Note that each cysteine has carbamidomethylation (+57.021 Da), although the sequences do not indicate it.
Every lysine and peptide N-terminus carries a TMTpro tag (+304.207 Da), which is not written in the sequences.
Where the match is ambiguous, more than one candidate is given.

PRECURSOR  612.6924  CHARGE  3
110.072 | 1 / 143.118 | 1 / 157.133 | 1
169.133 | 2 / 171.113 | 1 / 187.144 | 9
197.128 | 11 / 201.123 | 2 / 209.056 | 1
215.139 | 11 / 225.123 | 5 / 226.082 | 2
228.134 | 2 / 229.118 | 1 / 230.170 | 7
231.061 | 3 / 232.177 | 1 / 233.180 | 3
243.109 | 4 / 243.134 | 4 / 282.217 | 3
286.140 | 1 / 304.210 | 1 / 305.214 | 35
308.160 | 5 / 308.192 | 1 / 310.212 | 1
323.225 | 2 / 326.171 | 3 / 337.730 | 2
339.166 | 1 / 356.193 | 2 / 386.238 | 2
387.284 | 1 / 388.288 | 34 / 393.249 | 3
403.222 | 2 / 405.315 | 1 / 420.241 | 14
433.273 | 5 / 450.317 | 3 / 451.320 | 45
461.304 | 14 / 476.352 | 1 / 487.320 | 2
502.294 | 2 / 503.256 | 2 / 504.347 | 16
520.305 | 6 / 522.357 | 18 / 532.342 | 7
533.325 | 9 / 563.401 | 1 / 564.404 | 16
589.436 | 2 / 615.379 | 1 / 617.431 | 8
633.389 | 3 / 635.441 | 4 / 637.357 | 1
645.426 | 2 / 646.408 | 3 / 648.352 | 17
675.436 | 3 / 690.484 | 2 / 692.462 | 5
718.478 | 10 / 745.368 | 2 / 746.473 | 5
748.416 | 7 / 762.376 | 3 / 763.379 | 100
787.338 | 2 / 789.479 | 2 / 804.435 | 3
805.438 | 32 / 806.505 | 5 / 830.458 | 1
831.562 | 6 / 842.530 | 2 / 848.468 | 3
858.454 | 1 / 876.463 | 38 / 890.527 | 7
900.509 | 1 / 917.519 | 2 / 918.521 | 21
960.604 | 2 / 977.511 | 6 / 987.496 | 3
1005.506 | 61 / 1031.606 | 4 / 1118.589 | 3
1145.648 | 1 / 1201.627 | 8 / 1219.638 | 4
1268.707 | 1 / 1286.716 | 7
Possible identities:
  DIDDLEIT[Dehydrated]LAK - 45%
  DIDDLELT[Dehydrated]LAK - 45%
The sequence fits with Ile and with Leu.
Precursor neutral mass: 1835.055 Da
Fragment annotation, taking the likeliest candidate: 169.133 = int IT[Dehydrated]-CO, 197.128 = int IT[Dehydrated], 201.123 = int ID-CO, 215.139 = int LE-CO, 225.123 = int LE-H2O, 229.118 = int ID, 231.061 = int DD, 243.134 = int LE, 305.214 = intact tag, 308.160 = int EIT[Dehydrated]-H2O, 310.212 = int IT[Dehydrated]L, 326.171 = int EIT[Dehydrated], 420.241 = b1, 451.320 = y1, 504.347 = y2-H2O, 522.357 = y2, 533.325 = b2, 617.431 = y3-H2O, 635.441 = y3, 648.352 = b3, 718.478 = y4, 745.368 = b4-H2O, 763.379 = b4, 831.562 = y5, 848.468 = a5, 858.454 = b5-H2O, 876.463 = b5, 960.604 = y6, 977.511 = a6, 987.496 = b6-H2O, 1005.506 = b6, 1118.589 = b7, 1201.627 = b8, 1286.716 = y9-NH3

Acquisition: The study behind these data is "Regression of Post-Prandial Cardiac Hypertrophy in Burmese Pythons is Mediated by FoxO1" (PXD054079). Taxonomy: Python bivittatus. Recorded for this sample: material: heart ventricle tissue; mixed: pooled feeding timepoints (TMT multiplex). Proteins were cut into peptides with trypsin. Instrument: Q Exactive HF-X. The software merged each recognised isotope cluster into one peak at charge 1.